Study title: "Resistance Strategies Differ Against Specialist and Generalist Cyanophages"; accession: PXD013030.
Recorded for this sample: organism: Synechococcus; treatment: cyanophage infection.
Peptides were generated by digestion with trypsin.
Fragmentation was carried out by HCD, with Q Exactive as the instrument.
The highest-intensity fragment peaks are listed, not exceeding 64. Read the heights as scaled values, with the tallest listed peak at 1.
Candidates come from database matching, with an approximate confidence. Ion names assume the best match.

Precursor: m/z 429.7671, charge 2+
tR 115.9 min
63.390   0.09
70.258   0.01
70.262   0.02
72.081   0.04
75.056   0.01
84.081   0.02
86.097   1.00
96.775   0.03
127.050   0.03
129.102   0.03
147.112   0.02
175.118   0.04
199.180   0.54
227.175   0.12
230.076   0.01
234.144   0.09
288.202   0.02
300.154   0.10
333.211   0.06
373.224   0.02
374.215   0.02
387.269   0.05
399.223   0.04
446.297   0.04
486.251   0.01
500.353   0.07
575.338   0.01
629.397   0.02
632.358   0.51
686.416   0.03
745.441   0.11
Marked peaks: 72.081 is immonium V, 84.081 is immonium K-NH3, 86.097 is immonium L/I, 129.102 is y1-H2O, 147.112 is y1, 300.154 is b2, 333.211 is y3, 446.297 is y4
Shortlist:
* [+57.0215]-ELILSVK: 25%
* [+57.0215]-ELIISVK: 25%
Mass alone cannot separate the I and L versions.